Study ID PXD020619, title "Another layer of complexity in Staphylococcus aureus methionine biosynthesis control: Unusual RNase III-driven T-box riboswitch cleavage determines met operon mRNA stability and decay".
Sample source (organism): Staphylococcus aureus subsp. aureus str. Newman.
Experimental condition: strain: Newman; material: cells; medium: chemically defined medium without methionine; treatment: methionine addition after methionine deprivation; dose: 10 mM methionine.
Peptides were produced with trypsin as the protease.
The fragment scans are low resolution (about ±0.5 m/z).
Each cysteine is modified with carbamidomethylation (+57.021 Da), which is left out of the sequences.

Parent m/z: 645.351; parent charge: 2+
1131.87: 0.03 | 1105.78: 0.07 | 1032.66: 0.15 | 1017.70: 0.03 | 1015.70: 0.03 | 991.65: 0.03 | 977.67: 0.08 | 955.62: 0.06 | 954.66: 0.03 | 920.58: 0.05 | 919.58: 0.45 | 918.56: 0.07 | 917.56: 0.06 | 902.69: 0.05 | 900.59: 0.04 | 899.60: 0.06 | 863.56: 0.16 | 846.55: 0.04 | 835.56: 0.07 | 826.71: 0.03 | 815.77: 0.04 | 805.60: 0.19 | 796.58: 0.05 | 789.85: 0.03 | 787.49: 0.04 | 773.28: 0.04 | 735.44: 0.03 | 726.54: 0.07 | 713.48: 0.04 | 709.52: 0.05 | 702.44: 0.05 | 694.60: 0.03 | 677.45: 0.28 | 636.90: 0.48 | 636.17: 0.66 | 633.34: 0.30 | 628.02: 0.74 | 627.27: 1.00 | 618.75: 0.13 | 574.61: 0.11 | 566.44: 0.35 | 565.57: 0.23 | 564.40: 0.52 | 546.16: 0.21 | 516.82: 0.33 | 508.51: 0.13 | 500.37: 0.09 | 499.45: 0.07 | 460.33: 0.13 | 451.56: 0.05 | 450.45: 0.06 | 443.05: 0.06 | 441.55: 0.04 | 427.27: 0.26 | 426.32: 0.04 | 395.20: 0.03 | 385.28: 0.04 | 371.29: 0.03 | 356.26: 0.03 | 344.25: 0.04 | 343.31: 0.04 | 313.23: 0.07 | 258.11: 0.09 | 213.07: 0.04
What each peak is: 313.23 y2 | 427.27 y3 | 564.40 y4 | 677.45 y5 | 805.60 y6 | 919.58 y7 | 460.33 y7++ | 1032.66 y8 | 516.82 y8++ | 1131.87 y9 | 566.44 y9++ | 258.11 b3 | 371.29 b4 | 726.54 b7 | 863.56 b8 | 977.67 b9 | 1105.78 b10 | 787.49 y6-H2O | 1015.70 y8-NH3 | 709.52 b7-NH3 | 846.55 b8-NH3 | 343.31 a4 | 835.56 a8 | 636.17 precursor-H2O++ | 565.57 y4 iso1 | 920.58 y7 iso1
Best candidate: SAVINQLHNQR[Label:13C(6)15N(4)] (99%)
Theoretical neutral mass: 1288.6876 Da
Backbone bonds with an ion: 9 of 10
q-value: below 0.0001
From protein: tRNA N6-adenosine threonylcarbamoyltransferase (tsaD, A6QIP6)
Protein's organism: Staphylococcus aureus
Order not shown by the fragments: S1-A2